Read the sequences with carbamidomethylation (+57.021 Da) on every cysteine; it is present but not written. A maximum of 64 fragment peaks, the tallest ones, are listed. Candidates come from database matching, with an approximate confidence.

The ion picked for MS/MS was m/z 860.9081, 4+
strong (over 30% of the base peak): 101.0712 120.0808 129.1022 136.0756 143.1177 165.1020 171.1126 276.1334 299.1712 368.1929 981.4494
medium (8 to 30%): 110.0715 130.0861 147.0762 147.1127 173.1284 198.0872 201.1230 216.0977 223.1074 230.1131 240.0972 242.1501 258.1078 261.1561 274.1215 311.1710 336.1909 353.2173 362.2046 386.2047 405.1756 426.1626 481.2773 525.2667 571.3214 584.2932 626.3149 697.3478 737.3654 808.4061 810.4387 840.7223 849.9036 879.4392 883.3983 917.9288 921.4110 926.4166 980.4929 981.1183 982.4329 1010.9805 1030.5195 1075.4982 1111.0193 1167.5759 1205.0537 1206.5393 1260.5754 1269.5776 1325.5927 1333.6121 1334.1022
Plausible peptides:
1) GLQSIFQEQGMAESVHTWQDHGYLATYTNK picked at isotope +1 (fairly confident)
Modifications: none; Calculated monoisotopic mass: 3438.5939 Da; Bonds covered: 19 of 29; Source protein: Spermine synthase (SMS, P52788); Residues: 25-54; Species: Homo sapiens; Neutral mass: 3439.603 Da (M+1 peak); Order not fixed by the main ion series: G1-L2, F6-Q7, E8-Q9, G10-M11, S14-V15, H16-D20, G22-Y23
Assigned peaks:
m/z 147.1127: y1 +K
m/z 261.1561: y2 +N
m/z 362.2046: y3 +T
m/z 525.2667: y4 +Y
m/z 626.3149: y5 +T
m/z 697.3478: y6 +A
m/z 810.4387: y7 +L
m/z 1030.5195: y9 +GY
m/z 1167.5759: y10 +H
m/z 584.2932: y10++
m/z 917.9288: y15++
m/z 1010.9805: y17++ +SV
m/z 1075.4982: y18++ +E
m/z 1111.0193: y19++ +A
m/z 1205.0537: y21++ +GM
m/z 1333.6121: y23++ +EQ
m/z 981.1183: y25+++ +FQ
m/z 171.1126: b2 +GL
m/z 299.1712: b3 +Q
m/z 386.2047: b4 +S
m/z 129.1022: y1-H2O
m/z 130.0861: y1-NH3
m/z 1260.5754: y22-NH3++
m/z 368.1929: b4-H2O
m/z 481.2773: b5-H2O
m/z 143.1177: a2
m/z 173.1284: internal SI-CO
m/z 198.0872: internal QS-H2O
m/z 201.1230: internal SI
m/z 216.0977: internal QS
m/z 230.1131: internal QE-CO
m/z 240.0972: internal QE-H2O
m/z 242.1501: internal LQ
m/z 258.1078: internal QE
m/z 276.1334: internal FQ
m/z 405.1756: internal FQE
m/z 101.0712: imm(Q)
m/z 110.0715: imm(H)
m/z 120.0808: imm(F)
m/z 136.0756: imm(Y)
m/z 981.4494: y25+++ iso1
m/z 1334.1022: y23++ iso1

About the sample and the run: Organism: Homo sapiens. Sample conditions: strain: primary erythroid progenitor (CFU-E) cells; material: whole cell lysate; clinical group: healthy donor; treatment: unstimulated, growth factor deprived; method: label-free LC-MS/MS, Q Exactive. Proteolysis was carried out with trypsin. The fragments were produced by HCD.